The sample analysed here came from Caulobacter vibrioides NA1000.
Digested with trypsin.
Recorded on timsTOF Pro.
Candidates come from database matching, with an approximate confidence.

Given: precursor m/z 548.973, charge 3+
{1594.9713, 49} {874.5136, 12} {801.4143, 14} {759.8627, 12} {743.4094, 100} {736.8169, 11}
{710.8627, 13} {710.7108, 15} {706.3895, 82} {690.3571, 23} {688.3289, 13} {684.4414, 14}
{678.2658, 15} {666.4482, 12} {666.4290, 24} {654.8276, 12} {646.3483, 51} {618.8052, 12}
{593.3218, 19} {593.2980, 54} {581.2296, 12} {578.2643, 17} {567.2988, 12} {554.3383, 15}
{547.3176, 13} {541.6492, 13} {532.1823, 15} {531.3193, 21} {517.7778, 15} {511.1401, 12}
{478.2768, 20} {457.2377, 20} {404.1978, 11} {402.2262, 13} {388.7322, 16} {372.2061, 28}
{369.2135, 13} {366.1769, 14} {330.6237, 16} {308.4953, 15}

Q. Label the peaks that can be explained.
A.
int. HLD 366.1769
y7++ 372.2061
b7++ 402.2262
b4 478.2768
y5 531.3193
b5 593.2980
y6 646.3483
b6 706.3895
y7 743.4094

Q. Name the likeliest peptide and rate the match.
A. LNHLDLPVPDIAATR
Assignment confidence: 99%
Other possibilities: -

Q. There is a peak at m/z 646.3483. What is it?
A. It is y6 at m/z 646.3483: the last 6 residues (DIAATR), charge 1+.

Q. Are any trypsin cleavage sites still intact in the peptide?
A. It has none.